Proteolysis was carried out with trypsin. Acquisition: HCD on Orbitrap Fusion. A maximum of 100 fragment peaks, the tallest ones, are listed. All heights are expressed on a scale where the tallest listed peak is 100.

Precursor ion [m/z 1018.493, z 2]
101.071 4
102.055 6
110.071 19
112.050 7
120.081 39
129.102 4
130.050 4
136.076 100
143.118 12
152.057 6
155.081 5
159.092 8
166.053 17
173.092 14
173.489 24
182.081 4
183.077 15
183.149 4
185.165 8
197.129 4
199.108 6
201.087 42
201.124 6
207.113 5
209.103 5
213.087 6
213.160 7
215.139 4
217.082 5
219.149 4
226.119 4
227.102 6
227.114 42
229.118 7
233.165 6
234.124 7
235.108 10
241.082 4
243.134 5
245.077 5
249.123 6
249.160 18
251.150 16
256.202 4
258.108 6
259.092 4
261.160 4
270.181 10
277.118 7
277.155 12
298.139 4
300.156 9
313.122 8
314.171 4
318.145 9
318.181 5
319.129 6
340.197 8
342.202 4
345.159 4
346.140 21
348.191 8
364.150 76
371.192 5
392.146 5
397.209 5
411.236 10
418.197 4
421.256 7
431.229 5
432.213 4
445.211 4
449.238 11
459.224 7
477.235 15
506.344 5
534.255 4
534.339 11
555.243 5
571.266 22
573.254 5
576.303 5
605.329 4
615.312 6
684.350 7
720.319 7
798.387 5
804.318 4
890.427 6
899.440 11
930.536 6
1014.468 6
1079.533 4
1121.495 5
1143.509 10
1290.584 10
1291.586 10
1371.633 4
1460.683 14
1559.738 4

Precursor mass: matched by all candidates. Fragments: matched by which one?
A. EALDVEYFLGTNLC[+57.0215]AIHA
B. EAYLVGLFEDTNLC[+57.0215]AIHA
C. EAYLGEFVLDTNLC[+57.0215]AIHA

Answer: B
The b and y ion matches total 9 for A, 16 for B and 13 for C.

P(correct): 99%
Peak labels: 102.055 (a1), 110.071 (immonium H), 120.081 (immonium F), 136.076 (immonium Y), 173.092 (a2), 183.077 (b2-H2O), 185.165 (LV-CO internal), 201.087 (b2), 207.113 (AY-CO internal), 209.103 (y2-H2O), 213.160 (LV internal), 217.082 (DT internal), 227.114 (y2), 233.165 (LF-CO internal), 235.108 (AY internal), 245.077 (ED internal), 249.123 (FE-CO internal), 249.160 (YL-CO internal), 251.150 (IH internal), 261.160 (LF internal), 270.181 (LVG internal), 277.118 (FE internal), 277.155 (YL internal), 318.181 (GLF internal), 340.197 (y3), 345.159 (LC[+57.0215]A internal), 346.140 (b3-H2O), 348.191 (AYL internal), 364.150 (b3), 392.146 (FED internal), 411.236 (y4), 449.238 (a4), 459.224 (b4-H2O), 477.235 (b4), 571.266 (y5), 576.303 (b5), 615.312 (b6-H2O), 684.350 (y6), 798.387 (y7), 899.440 (y8), 1014.468 (y9), 1143.509 (y10), 1290.584 (y11), 1291.586 (y11 isotope), 1460.683 (y13), 1559.738 (y14)